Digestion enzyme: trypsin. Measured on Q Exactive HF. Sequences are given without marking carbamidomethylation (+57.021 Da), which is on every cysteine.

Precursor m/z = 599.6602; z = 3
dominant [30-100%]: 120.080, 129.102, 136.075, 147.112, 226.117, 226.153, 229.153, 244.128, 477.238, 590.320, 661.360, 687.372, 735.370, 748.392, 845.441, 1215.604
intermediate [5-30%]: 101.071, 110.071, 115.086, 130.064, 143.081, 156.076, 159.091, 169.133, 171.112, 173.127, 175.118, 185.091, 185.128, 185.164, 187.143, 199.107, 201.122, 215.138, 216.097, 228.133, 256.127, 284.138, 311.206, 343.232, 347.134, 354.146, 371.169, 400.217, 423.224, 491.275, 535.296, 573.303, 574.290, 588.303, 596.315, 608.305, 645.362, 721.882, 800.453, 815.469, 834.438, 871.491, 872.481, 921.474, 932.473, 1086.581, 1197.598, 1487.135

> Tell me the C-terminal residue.
The residue is arginine (R).

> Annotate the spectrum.
y1 (175.118), y4 (477.238), y5 (590.320), y6 (661.360), y7 (748.392), y8 (845.441), y8 2+ (423.224), y9 (932.473), y11 (1215.604), y11 2+ (608.305), b2 (143.081), b3 (244.128), y11-H2O (1197.598), b3-H2O (226.117), a2 (115.086), PSA internal (256.127), PWS internal (371.169), PKPWS internal (596.315), imm(W) (159.091)

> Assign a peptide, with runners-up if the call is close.
AATLPKPWSPSALSTNR
Estimated confidence: 99%
Apparently also in the isolation window: ISQALLNAVDR/2 at m/z 600.34, with b2 (201.122), b4 (400.217), y5 (574.290), y6 (687.372), y7 (800.453), y8 (871.491), y10 (1086.581)